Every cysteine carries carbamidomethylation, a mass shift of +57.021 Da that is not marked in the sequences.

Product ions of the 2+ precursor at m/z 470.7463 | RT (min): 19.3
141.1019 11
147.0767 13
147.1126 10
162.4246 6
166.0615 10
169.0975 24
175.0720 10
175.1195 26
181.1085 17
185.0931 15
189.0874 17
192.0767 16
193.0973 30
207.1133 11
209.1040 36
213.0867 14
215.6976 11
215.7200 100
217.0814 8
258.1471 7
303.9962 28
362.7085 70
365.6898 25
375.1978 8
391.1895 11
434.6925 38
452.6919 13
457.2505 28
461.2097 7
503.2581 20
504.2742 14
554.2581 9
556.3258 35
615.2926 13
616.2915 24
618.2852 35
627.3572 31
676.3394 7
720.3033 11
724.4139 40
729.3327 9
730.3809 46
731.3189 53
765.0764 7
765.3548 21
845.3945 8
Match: SEPAVGQPR 99%
Modified residues: none
Formula: C39H65N13O14
Calculated monoisotopic mass: 939.4774 Da
Precursor error: +0.7 ppm
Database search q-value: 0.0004
From protein: Sorbin and SH3 domain containing 2 (SORBS2, A0AAA9TK61)
Protein's organism: Bos taurus
Neutral mass: 939.478 Da
Peaks accounted for: 175.1195 -> y1 | 457.2505 -> y4 | 556.3258 -> y5 | 627.3572 -> y6 | 724.4139 -> y7 | 362.7085 -> y7++ | 217.0814 -> b2 | 189.0874 -> a2

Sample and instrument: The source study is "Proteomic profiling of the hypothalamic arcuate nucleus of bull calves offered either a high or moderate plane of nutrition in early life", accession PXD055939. The biological material was derived from Bos taurus. The proteins underwent trypsin digestion. The measurements used Q Exactive HF as the mass spectrometer and HCD for fragmentation.